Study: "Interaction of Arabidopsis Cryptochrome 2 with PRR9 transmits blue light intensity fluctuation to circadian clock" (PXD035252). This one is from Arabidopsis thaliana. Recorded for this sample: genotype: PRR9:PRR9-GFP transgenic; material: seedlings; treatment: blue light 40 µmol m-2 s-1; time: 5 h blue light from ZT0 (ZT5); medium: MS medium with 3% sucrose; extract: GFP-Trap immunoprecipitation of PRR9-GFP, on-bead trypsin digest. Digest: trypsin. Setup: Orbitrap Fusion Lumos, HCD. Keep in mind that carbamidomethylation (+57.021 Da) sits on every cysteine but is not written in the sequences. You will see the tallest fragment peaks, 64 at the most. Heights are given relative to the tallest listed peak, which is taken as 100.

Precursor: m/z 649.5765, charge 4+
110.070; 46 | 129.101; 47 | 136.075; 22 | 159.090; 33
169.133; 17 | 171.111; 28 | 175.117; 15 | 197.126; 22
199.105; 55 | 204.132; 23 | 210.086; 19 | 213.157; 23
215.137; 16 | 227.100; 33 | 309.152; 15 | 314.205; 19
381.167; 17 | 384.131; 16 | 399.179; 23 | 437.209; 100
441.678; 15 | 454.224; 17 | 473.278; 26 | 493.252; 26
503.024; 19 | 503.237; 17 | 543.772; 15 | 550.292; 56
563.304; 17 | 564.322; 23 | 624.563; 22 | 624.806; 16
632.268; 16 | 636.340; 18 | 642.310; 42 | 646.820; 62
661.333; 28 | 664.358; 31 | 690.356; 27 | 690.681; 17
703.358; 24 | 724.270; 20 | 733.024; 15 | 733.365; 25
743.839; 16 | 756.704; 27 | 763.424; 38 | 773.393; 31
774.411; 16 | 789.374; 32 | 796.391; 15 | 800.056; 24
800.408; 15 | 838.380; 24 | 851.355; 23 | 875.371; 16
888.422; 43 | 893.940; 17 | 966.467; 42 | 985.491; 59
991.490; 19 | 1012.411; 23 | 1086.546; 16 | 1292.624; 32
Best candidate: TPEAGASPVGHWIPAHVDHYGLGAR (confidence 0.99)
Mods: none
Molecular formula: C117H171N35O33
Theoretical neutral mass: 2594.2779 Da
Matched intensity: 37%
Fragment assignments: {"175.12": "y1+", "473.28": "y5+", "636.34": "y6+", "773.39": "y7+", "888.42": "y8+", "1292.62": "y12+", "646.82": "y12++", "703.36": "y13++", "796.39": "y14++", "991.49": "y18++", "661.33": "y18+++", "690.36": "y19+++", "733.02": "y21+++", "756.70": "y22+++", "199.11": "b2+", "399.18": "b4+", "381.17": "b4-H2O+", "171.11": "a2+", "110.07": "Imm-H", "136.08": "Imm-Y", "159.09": "Imm-W", "733.37": "y21+++ 13C"}
Further peaks fit a co-eluting peptide: VLTPVFPDGTPR, charge 2, m/z 649.86; its peaks: b2+ 213.16, b3+ 314.21, y6+ 642.31, y7+ 789.37, y9+ 985.49, y10+ 1086.55